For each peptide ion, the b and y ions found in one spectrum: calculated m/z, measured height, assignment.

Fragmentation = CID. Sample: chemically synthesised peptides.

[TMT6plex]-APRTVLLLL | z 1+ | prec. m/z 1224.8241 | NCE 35
554.36 50 b3
655.41 20 b4
754.48 50 b5
827.57 20 y7
867.56 80 b6
924.62 230 y8
980.65 270 b7
1093.73 999 b8

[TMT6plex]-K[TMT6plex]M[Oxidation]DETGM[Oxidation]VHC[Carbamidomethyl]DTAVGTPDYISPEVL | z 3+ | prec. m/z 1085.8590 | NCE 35
425.25 30 b3²⁺
457.27 150 y4
489.77 20 b4²⁺
544.30 110 y5
587.43 20 b1
642.32 20 b7²⁺
657.38 10 y6
691.86 20 b8²⁺
760.39 60 b9²⁺
820.45 30 y7
840.40 30 b10²⁺
849.49 90 b3
897.91 180 b11²⁺
937.44 10 y17²⁺
948.44 40 b12²⁺
978.53 30 b4
983.96 230 b13²⁺
986.97 20 y18²⁺
1032.52 310 y9
1033.49 859 b14²⁺
1060.49 20 y19²⁺
1062.00 60 b15²⁺
1112.53 310 b16²⁺
1133.57 20 y10
1190.59 90 y11
1218.57 280 b18²⁺
1283.64 10 b7
1289.66 40 y12
1300.10 280 b19²⁺
1335.07 10 y24²⁺
1356.64 999 b20²⁺
1360.70 20 y13
1382.71 140 b8
1400.16 539 b21²⁺
1461.75 10 y14
1513.20 40 b23²⁺
1519.76 10 b9
1794.82 20 b11

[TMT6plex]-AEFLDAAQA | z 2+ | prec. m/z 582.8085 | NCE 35
218.11 250 y2
289.15 50 y3
301.21 50 b1
360.19 100 y4
430.25 100 b2
475.21 750 y5
577.32 250 b3
690.40 300 b4
735.37 100 y7
805.43 400 b5
876.47 999 b6
947.50 999 b7

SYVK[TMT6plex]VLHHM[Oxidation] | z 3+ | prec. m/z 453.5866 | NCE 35
166.05 166 y1
220.59 11 y3²⁺
251.10 311 b2
277.13 78 y4²⁺
303.11 111 y2
326.67 33 y5²⁺
350.17 100 b3
354.22 389 b4²⁺
403.75 244 b5²⁺
440.17 400 y3
460.29 11 b6²⁺
505.29 699 y6²⁺
528.82 100 b7²⁺
553.26 366 y4
554.83 999 y7²⁺
597.35 777 b8²⁺
636.36 11 y8²⁺
652.32 211 y5
707.43 100 b4
806.50 44 b5
919.58 11 b6

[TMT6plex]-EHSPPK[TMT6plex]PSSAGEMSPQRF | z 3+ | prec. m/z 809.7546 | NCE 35
359.21 120 b1
450.25 10 y3
496.27 120 b2
547.30 50 y4
555.26 70 y10²⁺
567.84 230 b6²⁺
583.30 250 b3
616.36 40 b7²⁺
634.33 40 y5
647.30 10 y12²⁺
659.88 40 b8²⁺
680.36 20 b4
703.40 30 b9²⁺
738.91 40 b10²⁺
765.37 140 y6
767.42 40 b11²⁺
777.41 70 b5
825.93 70 y13²⁺
831.95 190 b12²⁺
874.45 140 y14²⁺
894.41 20 y7
897.47 80 b13²⁺
922.98 999 y15²⁺
940.98 70 b14²⁺
951.44 80 y8
966.50 310 y16²⁺
1022.47 40 y9
1035.03 180 y17²⁺
1053.54 60 b16²⁺
1109.50 50 y10
1134.67 80 b6
1196.54 20 y11
1293.59 250 y12
1844.95 10 y15

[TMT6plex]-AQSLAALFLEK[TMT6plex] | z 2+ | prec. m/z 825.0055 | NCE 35
301.21 190 b1
376.28 669 y1
429.27 270 b2
475.30 10 y6²⁺
505.32 430 y2
516.30 370 b3
567.36 10 y8²⁺
610.88 150 y9²⁺
618.40 589 y3
629.38 599 b4
700.42 869 b5
765.47 919 y4
771.46 999 b6
878.55 609 y5
884.54 819 b7
949.59 659 y6
1020.63 839 y7
1031.61 470 b8
1133.71 240 y8
1144.69 320 b9
1220.75 360 y9
1273.74 370 b10
1348.80 220 y10

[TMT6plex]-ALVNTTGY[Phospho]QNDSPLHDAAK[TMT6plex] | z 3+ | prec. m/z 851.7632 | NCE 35
301.21 120 b1
317.19 30 y4²⁺
376.28 390 y1
385.72 260 y5²⁺
414.29 150 b2
442.26 150 y6²⁺
447.31 310 y2
490.79 260 y7²⁺
513.36 160 b3
518.35 460 y3
534.31 500 y8²⁺
591.82 80 y9²⁺
627.40 160 b4
633.38 519 y4
648.84 110 y10²⁺
712.87 150 y11²⁺
728.45 210 b5
770.44 460 y5
829.50 340 b6
834.39 999 y12²⁺
862.90 150 y13²⁺
883.52 80 y6
886.52 110 b7
913.42 400 y14²⁺
960.96 230 b15²⁺
963.94 90 y15²⁺
980.57 170 y7
1018.47 380 b16²⁺
1020.96 70 y16²⁺
1053.99 180 b17²⁺
1067.60 120 y8
1070.50 120 y17²⁺
1089.51 220 b18²⁺
1127.04 110 y18²⁺
1129.55 120 b8
1182.63 100 y9
1257.61 100 b9
1296.67 30 y10
1371.65 40 b10
1486.68 210 b11
1573.71 70 b12
1783.85 30 b14

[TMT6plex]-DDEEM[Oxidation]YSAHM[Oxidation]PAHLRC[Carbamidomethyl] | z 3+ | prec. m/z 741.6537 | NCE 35
345.20 285 b1
448.23 95 y3
450.71 95 y7²⁺
460.22 95 b2
519.24 190 y8²⁺
554.76 48 y9²⁺
585.29 143 y4
589.27 95 b3
598.28 48 y10²⁺
656.33 190 y5
662.27 666 b9²⁺
679.81 285 y11²⁺
718.31 333 b4
753.38 999 y6
784.32 48 b11²⁺
817.85 95 y13²⁺
819.83 143 b12²⁺
865.34 190 b5
882.37 95 y14²⁺
888.36 143 b13²⁺
900.42 285 y7
939.88 143 y15²⁺
944.91 95 b14²⁺
1022.96 190 b15²⁺
1037.48 48 y8
1115.44 48 b7
1186.48 143 b8

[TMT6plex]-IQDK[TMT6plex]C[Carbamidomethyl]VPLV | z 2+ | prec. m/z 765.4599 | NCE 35
328.22 50 y3
343.25 40 b1
471.31 30 b2
472.79 50 y6²⁺
552.32 350 b5²⁺
586.34 330 b3
587.32 340 y5
601.85 999 b6²⁺
650.38 120 b7²⁺
706.92 529 b8²⁺
943.60 20 b4
944.58 240 y6
1059.61 30 y7
1103.63 30 b5
1187.67 50 y8
1202.70 170 b6